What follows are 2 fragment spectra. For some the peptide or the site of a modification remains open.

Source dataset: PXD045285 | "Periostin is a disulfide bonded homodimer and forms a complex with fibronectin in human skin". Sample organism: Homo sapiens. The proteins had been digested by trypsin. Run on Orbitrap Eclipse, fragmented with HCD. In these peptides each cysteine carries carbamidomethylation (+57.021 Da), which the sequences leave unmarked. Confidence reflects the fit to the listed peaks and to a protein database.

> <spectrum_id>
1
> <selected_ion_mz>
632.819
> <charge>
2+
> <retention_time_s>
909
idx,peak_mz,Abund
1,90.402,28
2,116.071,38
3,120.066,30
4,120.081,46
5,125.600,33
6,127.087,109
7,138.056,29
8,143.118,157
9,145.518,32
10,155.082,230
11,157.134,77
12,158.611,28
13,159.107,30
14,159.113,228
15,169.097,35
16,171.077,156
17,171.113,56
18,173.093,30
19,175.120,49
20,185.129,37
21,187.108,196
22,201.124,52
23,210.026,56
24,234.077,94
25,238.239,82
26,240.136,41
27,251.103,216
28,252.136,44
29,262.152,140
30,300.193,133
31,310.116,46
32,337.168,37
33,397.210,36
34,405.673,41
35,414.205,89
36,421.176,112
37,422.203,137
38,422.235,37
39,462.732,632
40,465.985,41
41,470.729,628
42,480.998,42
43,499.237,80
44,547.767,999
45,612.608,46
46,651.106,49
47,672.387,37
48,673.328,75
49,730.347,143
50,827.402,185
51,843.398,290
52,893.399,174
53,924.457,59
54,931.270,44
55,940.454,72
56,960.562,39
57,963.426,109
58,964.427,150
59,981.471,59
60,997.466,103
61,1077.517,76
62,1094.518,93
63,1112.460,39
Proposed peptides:
1. GLPGPP[+15.9949]GPQGESR: 0.60
2. GLP[+15.9949]GPPGPQGESR: 0.10
Fragment matches for the leading candidate:
ion	m/z
internal PG-CO	127.087
a2	143.118
internal PG	155.082
internal P[+15.9949]G	171.077
b2	171.113
y1	175.120
internal PGP	252.136
y2	262.152
y6²⁺	337.168
y8²⁺	422.203
y9²⁺	470.729
y10²⁺	499.237
y11²⁺	547.767
y6	673.328
y7	730.347
y8	843.398
y9	940.454
y10	997.466
y11	1094.518

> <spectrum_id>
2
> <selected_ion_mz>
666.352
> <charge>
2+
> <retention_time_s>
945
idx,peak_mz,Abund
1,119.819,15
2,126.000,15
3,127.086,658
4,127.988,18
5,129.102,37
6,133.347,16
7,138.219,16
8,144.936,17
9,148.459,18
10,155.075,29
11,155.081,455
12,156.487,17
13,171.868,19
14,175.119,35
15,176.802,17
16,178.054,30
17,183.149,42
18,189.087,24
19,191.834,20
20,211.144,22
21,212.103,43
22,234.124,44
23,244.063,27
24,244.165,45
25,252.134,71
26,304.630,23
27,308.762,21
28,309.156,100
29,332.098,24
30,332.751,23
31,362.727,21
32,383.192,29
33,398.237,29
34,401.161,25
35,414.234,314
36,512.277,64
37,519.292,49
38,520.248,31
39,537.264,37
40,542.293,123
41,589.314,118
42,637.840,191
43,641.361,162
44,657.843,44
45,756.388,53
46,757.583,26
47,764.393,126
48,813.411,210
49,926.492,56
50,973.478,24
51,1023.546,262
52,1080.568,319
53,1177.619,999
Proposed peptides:
1. GPPGPQ[+0.9840]GATGPLGPK: 0.80
Fragment matches:
ion	m/z
a2	127.086
y1-H2O	129.102
b2	155.081
internal PL-CO	183.149
internal PL	211.144
b3-H2O	234.124
y2	244.165
b3	252.134
b4	309.156
y11²⁺	512.277
y13²⁺	589.314
y14²⁺	637.840
prec-NH3²⁺	657.843
y10	926.492
y11	1023.546
y12	1080.568
y13	1177.619